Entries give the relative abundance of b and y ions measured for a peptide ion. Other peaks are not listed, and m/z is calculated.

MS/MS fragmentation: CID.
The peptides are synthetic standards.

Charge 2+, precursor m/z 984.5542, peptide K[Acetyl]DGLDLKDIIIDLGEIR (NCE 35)
[286.140,40] [b2]
[288.203,80] [y2]
[343.161,90] [b3]
[417.246,30] [y3]
[456.245,50] [b4]
[474.267,130] [y4]
[521.319,10] [y9++]
[571.272,260] [b5]
[577.327,10] [b10++]
[578.832,20] [y10++]
[587.351,769] [y5]
[633.869,20] [b11++]
[642.880,100] [y11++]
[684.356,190] [b6]
[691.382,30] [b12++]
[699.422,140] [y12++]
[702.378,330] [y6]
[747.924,30] [b13++]
[756.935,150] [y13++]
[776.435,40] [b14++]
[812.451,150] [b7]
[813.477,100] [y14++]
[815.462,370] [y7]
[840.956,150] [b15++]
[841.988,999] [y15++]
[897.498,40] [b16++]
[899.501,130] [y16++]
[927.478,230] [b8]
[928.546,619] [y8]
[1040.562,280] [b9]
[1041.630,420] [y9]
[1153.646,200] [b10]
[1156.657,729] [y10]
[1266.730,260] [b11]
[1284.752,420] [y11]
[1381.757,519] [b12]
[1397.836,619] [y12]
[1494.841,90] [b13]
[1512.863,190] [y13]
[1551.863,20] [b14]
[1625.947,70] [y14]
[1680.905,90] [b15]
[1682.969,40] [y15]
[1793.990,70] [b16]

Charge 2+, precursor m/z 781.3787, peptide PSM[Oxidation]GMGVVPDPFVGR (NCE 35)
[331.209,10] [y3]
[332.127,20] [b3]
[389.149,20] [b4]
[520.189,50] [b5]
[521.788,20] [y10++]
[575.330,999] [y5]
[577.211,30] [b6]
[615.819,10] [y12++]
[676.279,330] [b7]
[689.336,30] [y13++]
[690.357,20] [y6]
[732.852,20] [y14++]
[787.410,150] [y7]
[872.400,10] [b9]
[886.478,310] [y8]
[985.547,40] [y9]
[987.427,350] [b10]
[1042.568,200] [y10]
[1173.609,30] [y11]
[1230.630,40] [y12]
[1231.549,20] [b12]
[1330.617,30] [b13]

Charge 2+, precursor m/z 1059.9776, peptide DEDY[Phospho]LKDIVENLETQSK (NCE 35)
[360.104,40] [b3]
[362.203,50] [y3]
[463.251,380] [y4]
[524.269,20] [y9++]
[536.715,10] [b8++]
[586.250,100] [b9++]
[592.294,210] [y5]
[603.133,420] [b4]
[702.372,50] [y12++]
[705.378,240] [y6]
[707.792,10] [b11++]
[716.217,260] [b5]
[758.914,30] [y13++]
[764.334,60] [b12++]
[819.421,539] [y7]
[844.312,90] [b6]
[879.380,50] [b14++]
[880.429,589] [y14++]
[937.943,559] [y15++]
[943.409,90] [b15++]
[948.463,929] [y8]
[959.339,420] [b7]
[986.925,70] [b16++]
[1002.464,380] [y16++]
[1047.532,789] [y9]
[1072.423,260] [b8]
[1160.616,519] [y10]
[1171.492,400] [b9]
[1275.643,999] [y11]
[1300.534,290] [b10]
[1403.738,420] [y12]
[1414.577,170] [b11]
[1516.822,220] [y13]
[1527.661,210] [b12]
[1656.704,180] [b13]
[1757.752,50] [b14]
[1885.810,50] [b15]